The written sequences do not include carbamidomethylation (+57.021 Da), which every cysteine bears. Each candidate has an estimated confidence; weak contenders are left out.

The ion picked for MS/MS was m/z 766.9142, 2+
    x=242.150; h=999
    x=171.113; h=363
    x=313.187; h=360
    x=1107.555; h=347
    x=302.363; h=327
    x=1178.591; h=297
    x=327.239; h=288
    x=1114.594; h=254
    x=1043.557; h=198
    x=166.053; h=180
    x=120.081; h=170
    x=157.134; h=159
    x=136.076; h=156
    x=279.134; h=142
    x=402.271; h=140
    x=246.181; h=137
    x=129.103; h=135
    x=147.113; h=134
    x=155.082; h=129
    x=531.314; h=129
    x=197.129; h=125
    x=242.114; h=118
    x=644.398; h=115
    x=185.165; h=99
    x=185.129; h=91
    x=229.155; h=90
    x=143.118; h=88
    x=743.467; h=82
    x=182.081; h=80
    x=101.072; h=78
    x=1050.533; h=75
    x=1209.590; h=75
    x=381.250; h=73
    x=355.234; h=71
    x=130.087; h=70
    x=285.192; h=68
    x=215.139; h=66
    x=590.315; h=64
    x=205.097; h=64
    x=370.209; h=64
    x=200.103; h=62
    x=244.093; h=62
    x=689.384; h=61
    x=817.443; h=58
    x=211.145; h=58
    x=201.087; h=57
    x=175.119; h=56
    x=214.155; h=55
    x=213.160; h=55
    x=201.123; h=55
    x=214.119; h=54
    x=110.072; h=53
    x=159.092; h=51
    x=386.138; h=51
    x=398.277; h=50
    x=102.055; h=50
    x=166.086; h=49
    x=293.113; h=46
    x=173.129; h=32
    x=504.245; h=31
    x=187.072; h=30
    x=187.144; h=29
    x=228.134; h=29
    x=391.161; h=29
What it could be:
- IGAIAGCM[Oxidation]VIEGVVK [99%]
Mods: oxidation on M8 | Formula: C66H117N17O20S2 | Calculated mass: 1531.8102 Da | Matched intensity: 62% | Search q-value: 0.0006 | Taxon: Legionella pneumophila | Observed mass: 1531.814 Da | Residues the ladder does not order: I1-G2, C7-M8, G12-V13
Assignments:
    x=242.150; h=999; ann=b3
    x=171.113; h=363; ann=b2
    x=313.187; h=360; ann=internal GAIA
    x=1107.555; h=347; ann=y10
    x=302.363; h=327; ann=none
    x=1178.591; h=297; ann=y11
    x=327.239; h=288; ann=y3-H2O
    x=1114.594; h=254; ann=y11-CH4SO
    x=1043.557; h=198; ann=y10-CH4SO
    x=166.053; h=180; ann=none
    x=120.081; h=170; ann=none
    x=157.134; h=159; ann=internal AI-CO
    x=136.076; h=156; ann=none
    x=279.134; h=142; ann=none
    x=402.271; h=140; ann=y4
    x=246.181; h=137; ann=y2
    x=129.103; h=135; ann=y1-H2O
    x=147.113; h=134; ann=y1
    x=155.082; h=129; ann=none
    x=531.314; h=129; ann=y5
    x=197.129; h=125; ann=none
    x=242.114; h=118; ann=none
    x=644.398; h=115; ann=y6
    x=185.165; h=99; ann=internal VI-CO
    x=185.129; h=91; ann=internal AI
    x=229.155; h=90; ann=y2-NH3
    x=143.118; h=88; ann=a2
    x=743.467; h=82; ann=y7
    x=182.081; h=80; ann=none
    x=101.072; h=78; ann=none
    x=1050.533; h=75; ann=y9
    x=1209.590; h=75; ann=none
    x=381.250; h=73; ann=none
    x=355.234; h=71; ann=b4
    x=130.087; h=70; ann=y1-NH3
    x=285.192; h=68; ann=none
    x=215.139; h=66; ann=none
    x=590.315; h=64; ann=none
    x=205.097; h=64; ann=none
    x=370.209; h=64; ann=none
    x=200.103; h=62; ann=none
    x=244.093; h=62; ann=none
    x=689.384; h=61; ann=none
    x=817.443; h=58; ann=none
    x=211.145; h=58; ann=none
    x=201.087; h=57; ann=none
    x=175.119; h=56; ann=none
    x=214.155; h=55; ann=a3
    x=213.160; h=55; ann=internal VI
    x=201.123; h=55; ann=none
    x=214.119; h=54; ann=none
    x=110.072; h=53; ann=none
    x=159.092; h=51; ann=none
    x=386.138; h=51; ann=none
    x=398.277; h=50; ann=none
    x=102.055; h=50; ann=E immonium
    x=166.086; h=49; ann=none
    x=293.113; h=46; ann=none
    x=173.129; h=32; ann=none
    x=504.245; h=31; ann=none
    x=187.072; h=30; ann=internal EG
    x=187.144; h=29; ann=none
    x=228.134; h=29; ann=none
    x=391.161; h=29; ann=none

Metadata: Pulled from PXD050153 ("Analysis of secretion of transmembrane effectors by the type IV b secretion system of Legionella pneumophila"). Sample source (organism): Legionella pneumophila. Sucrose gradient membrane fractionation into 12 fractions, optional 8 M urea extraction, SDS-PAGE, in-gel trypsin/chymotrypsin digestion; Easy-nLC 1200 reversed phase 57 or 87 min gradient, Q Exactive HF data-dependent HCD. Peptides were produced with trypsin as the protease. Fragmentation | HCD.